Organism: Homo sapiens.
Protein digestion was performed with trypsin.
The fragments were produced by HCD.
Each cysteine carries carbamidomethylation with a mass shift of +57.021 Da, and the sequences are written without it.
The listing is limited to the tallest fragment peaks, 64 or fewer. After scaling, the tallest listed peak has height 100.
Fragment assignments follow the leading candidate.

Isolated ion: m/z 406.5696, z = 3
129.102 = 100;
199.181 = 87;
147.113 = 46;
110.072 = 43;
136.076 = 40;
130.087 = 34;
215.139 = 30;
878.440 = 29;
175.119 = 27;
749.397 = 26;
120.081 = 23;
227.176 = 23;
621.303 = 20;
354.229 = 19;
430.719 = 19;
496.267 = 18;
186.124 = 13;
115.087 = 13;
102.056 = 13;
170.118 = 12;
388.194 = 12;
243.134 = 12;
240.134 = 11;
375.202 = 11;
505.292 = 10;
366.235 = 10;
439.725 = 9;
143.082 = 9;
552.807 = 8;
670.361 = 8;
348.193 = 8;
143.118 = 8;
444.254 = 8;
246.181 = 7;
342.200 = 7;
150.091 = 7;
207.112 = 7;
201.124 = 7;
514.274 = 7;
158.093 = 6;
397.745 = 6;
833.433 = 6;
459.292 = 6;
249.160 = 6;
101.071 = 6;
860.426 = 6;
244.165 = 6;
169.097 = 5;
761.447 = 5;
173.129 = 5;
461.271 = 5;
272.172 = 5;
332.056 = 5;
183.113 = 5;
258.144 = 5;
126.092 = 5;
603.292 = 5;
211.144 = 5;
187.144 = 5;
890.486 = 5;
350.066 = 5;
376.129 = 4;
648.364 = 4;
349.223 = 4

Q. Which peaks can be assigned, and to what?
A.
102.056  E immonium
129.102  y1-H2O
130.087  y1-NH3
147.113  y1
199.181  a2
227.176  b2
246.181  y2
375.202  y6²⁺
376.129  CNT internal
430.719  y7-H2O²⁺
439.725  y7²⁺
461.271  y4
496.267  y8²⁺
552.807  y9²⁺
603.292  y5-H2O
621.303  y5
749.397  y6
860.426  y7-H2O
878.440  y7

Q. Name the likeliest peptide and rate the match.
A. LLIEKCNTVK, high, 99%

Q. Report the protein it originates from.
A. Proteasome activator complex subunit 3 (PSME3, P61289), residues 128 to 137.

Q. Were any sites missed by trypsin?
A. 1 found, after K5.

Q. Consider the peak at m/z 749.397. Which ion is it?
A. Assignment for m/z 749.397: y6, i.e. the last 6 residues (KCNTVK), charge 1+.